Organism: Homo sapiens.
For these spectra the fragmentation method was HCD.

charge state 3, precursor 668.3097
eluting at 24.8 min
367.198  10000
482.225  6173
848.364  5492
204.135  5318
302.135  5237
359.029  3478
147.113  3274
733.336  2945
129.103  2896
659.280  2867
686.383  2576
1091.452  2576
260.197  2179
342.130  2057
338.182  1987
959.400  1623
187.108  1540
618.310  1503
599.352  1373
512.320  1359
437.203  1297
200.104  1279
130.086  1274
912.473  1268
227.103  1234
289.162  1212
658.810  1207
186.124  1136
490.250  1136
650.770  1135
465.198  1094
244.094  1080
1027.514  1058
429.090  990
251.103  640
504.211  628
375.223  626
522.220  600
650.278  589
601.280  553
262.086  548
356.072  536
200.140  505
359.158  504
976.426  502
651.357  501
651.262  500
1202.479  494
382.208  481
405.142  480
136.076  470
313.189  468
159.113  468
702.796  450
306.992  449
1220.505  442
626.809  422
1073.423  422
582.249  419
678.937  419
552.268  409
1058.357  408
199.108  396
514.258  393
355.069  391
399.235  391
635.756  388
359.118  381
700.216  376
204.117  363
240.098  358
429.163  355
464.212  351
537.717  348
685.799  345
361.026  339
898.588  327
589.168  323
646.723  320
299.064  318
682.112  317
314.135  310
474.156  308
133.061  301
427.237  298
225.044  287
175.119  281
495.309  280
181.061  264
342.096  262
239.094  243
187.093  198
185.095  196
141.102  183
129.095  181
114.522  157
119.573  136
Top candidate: AKAQLSSPEDQDDQDDIK
Chance of being right: 0.90
Modifications: none; Chemical formula: C81H131N23O36; Cleavages seen: 15 of 17; Species: Homo sapiens; Neutral mass: 2001.907 Da; Stretches of unproven order: A1-K2, A3-Q4
Peaks accounted for: 147.113 (y1); 260.197 (y2); 375.223 (y3); 490.250 (y4); 618.310 (y5); 733.336 (y6); 848.364 (y7); 976.426 (y8); 1091.452 (y9); 1220.505 (y10); 659.280 (y11(2+)); 702.796 (y12(2+)); 200.140 (b2); 399.235 (b4); 512.320 (b5); 599.352 (b6); 686.383 (b7); 912.473 (b9); 1027.514 (b10); 514.258 (b10(2+)); 129.103 (y1-18); 130.086 (y1-17); 601.280 (y5-17); 959.400 (y8-17); 1073.423 (y9-18); 537.717 (y9-17(2+)); 1202.479 (y10-18); 650.278 (y11-18(2+)); 650.770 (y11-17(2+)); 382.208 (b4-17); 313.189 (AQL internal); 314.135 (SPE internal); 342.130 (PED internal); 359.118 (DQD internal); 429.163 (SPED internal)